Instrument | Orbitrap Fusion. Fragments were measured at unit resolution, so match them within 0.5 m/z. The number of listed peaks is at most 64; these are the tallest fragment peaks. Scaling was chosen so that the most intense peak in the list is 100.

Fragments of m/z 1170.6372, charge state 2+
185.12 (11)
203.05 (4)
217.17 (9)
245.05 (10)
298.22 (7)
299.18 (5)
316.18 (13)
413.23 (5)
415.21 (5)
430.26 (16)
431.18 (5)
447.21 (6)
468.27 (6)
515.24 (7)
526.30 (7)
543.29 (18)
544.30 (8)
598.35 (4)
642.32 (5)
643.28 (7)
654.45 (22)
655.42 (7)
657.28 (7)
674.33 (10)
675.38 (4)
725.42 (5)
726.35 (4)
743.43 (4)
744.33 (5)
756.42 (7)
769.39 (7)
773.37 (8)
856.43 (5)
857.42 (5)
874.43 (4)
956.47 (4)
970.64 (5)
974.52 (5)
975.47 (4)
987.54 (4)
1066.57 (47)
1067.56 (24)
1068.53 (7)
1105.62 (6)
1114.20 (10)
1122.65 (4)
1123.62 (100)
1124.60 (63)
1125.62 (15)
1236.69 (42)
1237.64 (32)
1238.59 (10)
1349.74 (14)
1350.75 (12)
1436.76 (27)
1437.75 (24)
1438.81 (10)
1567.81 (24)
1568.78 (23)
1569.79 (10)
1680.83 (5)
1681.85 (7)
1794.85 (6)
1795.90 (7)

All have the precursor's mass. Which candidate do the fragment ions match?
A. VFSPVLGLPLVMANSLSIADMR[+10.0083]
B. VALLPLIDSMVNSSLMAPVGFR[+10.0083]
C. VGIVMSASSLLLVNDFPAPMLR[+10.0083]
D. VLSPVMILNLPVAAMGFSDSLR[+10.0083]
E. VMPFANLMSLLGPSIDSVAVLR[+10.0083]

The answer is E, VMPFANLMSLLGPSIDSVAVLR[+10.0083]. In terms of matched b and y ions, the counts are 6 for A, 2 for B, 5 for C, 4 for D and 15 for E.

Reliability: very high, 99%
Explained peaks: {"185.12": "y1", "298.22": "y2", "468.27": "y4", "654.45": "y6", "769.39": "y7", "1066.57": "y10", "1123.62": "y11", "1236.69": "y12", "1349.74": "y13", "1436.76": "y14", "1567.81": "y15", "1680.83": "y16", "1794.85": "y17", "773.37": "b7", "1105.62": "y11-H2O", "642.32": "b6-H2O", "643.28": "b6-NH3", "756.42": "b7-NH3", "974.52": "b9-NH3", "203.05": "a2", "447.21": "a4", "655.42": "y6 M+1", "1067.56": "y10 M+1", "1124.60": "y11 M+1", "1237.64": "y12 M+1", "1350.75": "y13 M+1", "1437.75": "y14 M+1", "1568.78": "y15 M+1", "1795.90": "y17 M+1"}